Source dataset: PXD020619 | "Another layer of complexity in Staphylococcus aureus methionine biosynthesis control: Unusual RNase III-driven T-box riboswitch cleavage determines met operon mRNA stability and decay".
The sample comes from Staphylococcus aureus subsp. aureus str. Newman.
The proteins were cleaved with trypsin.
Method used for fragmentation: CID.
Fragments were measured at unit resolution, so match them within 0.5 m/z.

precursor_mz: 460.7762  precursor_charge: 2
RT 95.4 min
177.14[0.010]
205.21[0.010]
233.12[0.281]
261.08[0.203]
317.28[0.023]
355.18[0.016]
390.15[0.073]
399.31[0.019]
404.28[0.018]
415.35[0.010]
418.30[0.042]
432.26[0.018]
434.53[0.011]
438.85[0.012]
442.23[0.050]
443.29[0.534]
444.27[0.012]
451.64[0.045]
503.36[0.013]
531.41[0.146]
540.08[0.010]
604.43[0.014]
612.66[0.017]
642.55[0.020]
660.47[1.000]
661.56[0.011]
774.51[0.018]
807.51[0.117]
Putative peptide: LFEITGLK (confident)
PTMs: none
Share of listed intensity explained: 73%
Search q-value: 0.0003
Protein: Anti-sigma-B factor antagonist (rsbV, P66837)
Protein positions: 89-96
Neutral mass: 919.538 Da
Residues the ladder does not order: G6-L7
Annotation: a(2) (233.12); b(2) (261.08); y(3) (317.28); b(3) (390.15); y(4) (418.30); precursor-H2O 2+ (451.64); b(4) (503.36); y(5) (531.41); b(5) (604.43); y(6)-H2O (642.55); y(6) (660.47); y(6) M+1 (661.56); b(7) (774.51); y(7) (807.51)